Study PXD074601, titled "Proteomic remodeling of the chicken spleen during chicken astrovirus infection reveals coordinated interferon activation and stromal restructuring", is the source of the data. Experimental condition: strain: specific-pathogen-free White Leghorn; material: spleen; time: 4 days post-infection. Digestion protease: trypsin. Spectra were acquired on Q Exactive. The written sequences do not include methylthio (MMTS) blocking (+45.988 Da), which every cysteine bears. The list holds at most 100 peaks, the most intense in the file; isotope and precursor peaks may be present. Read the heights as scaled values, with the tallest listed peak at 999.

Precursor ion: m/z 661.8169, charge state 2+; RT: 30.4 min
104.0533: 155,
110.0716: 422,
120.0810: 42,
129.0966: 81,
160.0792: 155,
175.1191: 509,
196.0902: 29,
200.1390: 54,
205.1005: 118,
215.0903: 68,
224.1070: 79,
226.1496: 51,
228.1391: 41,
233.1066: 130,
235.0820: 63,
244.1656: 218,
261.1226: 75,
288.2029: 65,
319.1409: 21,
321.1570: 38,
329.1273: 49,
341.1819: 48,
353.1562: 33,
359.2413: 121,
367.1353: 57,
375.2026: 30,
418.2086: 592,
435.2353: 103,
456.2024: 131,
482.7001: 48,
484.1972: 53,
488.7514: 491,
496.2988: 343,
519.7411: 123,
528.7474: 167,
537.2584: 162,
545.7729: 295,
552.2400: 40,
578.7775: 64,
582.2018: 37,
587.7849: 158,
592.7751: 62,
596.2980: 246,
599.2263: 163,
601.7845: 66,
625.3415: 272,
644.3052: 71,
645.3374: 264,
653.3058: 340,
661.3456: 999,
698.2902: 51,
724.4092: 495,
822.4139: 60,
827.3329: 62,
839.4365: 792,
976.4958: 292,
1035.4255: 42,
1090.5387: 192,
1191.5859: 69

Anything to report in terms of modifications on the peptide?
Negative.

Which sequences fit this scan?
1. MTNHDVEHAIR (near certain, 99%)

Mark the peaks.
104.0533: Imm-M, 110.0716: Imm-H, 175.1191: y1, 205.1005: a2, 288.2029: y2, 319.1409: a3, 329.1273: b3-H2O, 353.1562: internal-TNH, 359.2413: y3, 367.1353: internal-NHD, 456.2024: a4, 482.7001: b8++, 484.1972: b4, 488.7514: y8++, 496.2988: y4, 537.2584: y9-NH3++, 545.7729: y9++, 582.2018: b5-NH3, 587.7849: y10-NH3++, 596.2980: y10++, 599.2263: b5, 625.3415: y5, 653.3058: prec-NH3++, 698.2902: b6, 724.4092: y6, 822.4139: y7-NH3, 827.3329: b7, 839.4365: y7, 976.4958: y8, 1035.4255: b9, 1090.5387: y9, 1191.5859: y10

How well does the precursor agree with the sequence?
The error is -0.4 ppm relative to the theoretical m/z of 661.8171.

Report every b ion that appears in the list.
b4, b5, b6, b7, b8 and b9.

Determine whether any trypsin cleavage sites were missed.
No site was missed.